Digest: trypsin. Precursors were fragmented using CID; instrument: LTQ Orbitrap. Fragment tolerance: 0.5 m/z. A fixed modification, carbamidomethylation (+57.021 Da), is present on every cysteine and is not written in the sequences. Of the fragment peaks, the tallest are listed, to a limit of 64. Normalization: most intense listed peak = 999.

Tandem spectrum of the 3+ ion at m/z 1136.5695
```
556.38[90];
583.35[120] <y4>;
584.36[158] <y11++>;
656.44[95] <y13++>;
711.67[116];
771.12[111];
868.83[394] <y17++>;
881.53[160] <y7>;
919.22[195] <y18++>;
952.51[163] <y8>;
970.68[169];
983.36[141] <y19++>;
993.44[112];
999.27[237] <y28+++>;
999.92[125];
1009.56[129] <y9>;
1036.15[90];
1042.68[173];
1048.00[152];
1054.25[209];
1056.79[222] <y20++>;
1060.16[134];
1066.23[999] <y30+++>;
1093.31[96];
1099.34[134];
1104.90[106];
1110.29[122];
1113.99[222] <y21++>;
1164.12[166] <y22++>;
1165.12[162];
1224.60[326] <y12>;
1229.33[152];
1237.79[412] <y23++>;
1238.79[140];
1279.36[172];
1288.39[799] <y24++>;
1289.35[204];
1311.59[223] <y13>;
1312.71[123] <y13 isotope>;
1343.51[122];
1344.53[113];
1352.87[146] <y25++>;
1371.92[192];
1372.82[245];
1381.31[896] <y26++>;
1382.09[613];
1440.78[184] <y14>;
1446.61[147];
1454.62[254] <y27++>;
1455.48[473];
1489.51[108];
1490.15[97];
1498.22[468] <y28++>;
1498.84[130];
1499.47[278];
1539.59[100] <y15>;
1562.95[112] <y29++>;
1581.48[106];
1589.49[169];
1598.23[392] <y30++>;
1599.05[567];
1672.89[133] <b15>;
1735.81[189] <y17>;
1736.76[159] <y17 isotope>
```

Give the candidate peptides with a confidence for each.
IVAESFGETFTNFKTPVVESGGTGAGLKEFCK
How sure: confident
Alternative assignments: none

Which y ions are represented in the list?
y4, y7, y8, y9, y11, y12, y13, y14, y15, y17, y18, y19, y20, y21, y22, y23, y24, y25, y26, y27, y28, y29 and y30.

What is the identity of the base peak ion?
At m/z 1066.23 the ion is y30+++, which denotes the last 30 residues (AESFGETFTNFKTPVVESGGTGAGLKEFCK), charge 3+.